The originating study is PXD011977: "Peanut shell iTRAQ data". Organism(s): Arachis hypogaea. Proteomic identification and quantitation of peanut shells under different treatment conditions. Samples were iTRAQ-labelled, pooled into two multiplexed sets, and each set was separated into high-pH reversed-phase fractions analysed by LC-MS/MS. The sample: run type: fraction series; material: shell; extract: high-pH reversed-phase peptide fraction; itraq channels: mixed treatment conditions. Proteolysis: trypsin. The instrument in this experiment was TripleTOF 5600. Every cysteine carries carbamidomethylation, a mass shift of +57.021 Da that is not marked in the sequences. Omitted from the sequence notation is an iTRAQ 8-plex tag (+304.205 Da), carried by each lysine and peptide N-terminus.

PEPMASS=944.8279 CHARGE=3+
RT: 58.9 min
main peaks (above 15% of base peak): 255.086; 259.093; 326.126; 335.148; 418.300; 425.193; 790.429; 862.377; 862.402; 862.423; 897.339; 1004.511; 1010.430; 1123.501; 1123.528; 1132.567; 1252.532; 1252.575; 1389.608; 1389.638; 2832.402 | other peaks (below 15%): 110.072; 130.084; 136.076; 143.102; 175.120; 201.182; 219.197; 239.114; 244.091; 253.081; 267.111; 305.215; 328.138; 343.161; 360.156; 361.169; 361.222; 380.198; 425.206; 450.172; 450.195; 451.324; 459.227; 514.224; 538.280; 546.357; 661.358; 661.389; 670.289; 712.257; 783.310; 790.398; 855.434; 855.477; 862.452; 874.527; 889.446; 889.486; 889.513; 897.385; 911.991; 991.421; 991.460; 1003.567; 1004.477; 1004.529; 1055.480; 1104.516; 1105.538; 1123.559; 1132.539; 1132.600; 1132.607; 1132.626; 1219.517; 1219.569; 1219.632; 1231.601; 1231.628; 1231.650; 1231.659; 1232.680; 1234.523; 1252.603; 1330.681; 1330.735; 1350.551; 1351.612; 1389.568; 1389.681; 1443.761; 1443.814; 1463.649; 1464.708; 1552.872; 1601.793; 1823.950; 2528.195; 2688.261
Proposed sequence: IQDEVDQVVIHELINAFDDCR 99%
PTMs: only the fixed ones
Intensity explained: 30%
Bonds covered: 18 of 20
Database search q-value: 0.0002
Measured neutral mass: 2831.462 Da
Peak annotations: y1 at 175.120; y2 at 335.148; y3 at 450.172; y6 at 783.310; y7 at 897.339; y8 at 1010.430; y9 at 1123.528; y10 at 1252.575; y11 at 1389.608; y13 at 1601.793; b1 at 418.300; b2 at 546.357; b3 at 661.389; b4 at 790.429; b5 at 889.486; b6 at 1004.511; b7 at 1132.567; b8 at 1231.650; b9 at 1330.735; b10 at 1443.814; b13++ at 911.991; int(VDQ) at 343.161; H immonium at 110.072; intact tag at 305.215